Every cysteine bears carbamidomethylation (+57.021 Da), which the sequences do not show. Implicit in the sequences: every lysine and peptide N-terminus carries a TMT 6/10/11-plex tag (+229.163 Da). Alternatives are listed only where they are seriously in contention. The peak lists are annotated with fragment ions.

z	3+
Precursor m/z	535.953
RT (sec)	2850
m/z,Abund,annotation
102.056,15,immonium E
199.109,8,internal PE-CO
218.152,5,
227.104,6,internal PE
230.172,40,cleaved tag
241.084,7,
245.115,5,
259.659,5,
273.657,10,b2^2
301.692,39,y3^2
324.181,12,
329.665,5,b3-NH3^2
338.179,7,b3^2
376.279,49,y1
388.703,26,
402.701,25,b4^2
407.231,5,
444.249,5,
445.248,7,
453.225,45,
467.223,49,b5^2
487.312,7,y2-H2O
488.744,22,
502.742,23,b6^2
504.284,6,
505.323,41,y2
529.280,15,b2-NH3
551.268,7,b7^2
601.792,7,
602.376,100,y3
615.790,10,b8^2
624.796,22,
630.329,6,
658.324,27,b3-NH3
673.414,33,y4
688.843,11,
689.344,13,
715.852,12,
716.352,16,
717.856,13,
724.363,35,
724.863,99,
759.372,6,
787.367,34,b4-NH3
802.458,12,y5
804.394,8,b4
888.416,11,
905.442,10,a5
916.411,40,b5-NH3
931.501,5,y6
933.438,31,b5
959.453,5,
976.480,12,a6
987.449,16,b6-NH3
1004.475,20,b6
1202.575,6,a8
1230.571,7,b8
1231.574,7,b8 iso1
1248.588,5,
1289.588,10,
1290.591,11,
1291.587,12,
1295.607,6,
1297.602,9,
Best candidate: CREEEAPEK, very strong, 99%
PTMs: only the fixed ones
Calculated monoisotopic mass: 1604.8234 Da
Bond coverage: 7 of 8
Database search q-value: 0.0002
From protein: 2-succinylbenzoate--CoA ligase (menE, B8FTZ1)
Location: 120-128

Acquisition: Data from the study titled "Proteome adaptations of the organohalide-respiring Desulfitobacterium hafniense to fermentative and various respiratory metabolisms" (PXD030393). The sample under study is from Desulfitobacterium hafniense DCB-2. Desulfitobacterium hafniense strain DCB-2 was grown in six conditions (pyruvate fermentation and five respiratory combinations of electron donors: pyruvate, lactate, H2; and acceptors: fumarate, the organohalide 3-chloro-4-hydroxyphenylacetate) to identify proteins linked to each energy metabolism. Triplicate cultures (18 samples) were split over two TMT10plex sets with a pooled bridge channel, each set fractionated into 12 OFF-Gel fractions. Proteins were subjected to digestion with trypsin. Acquisition: HCD on Orbitrap Fusion Lumos.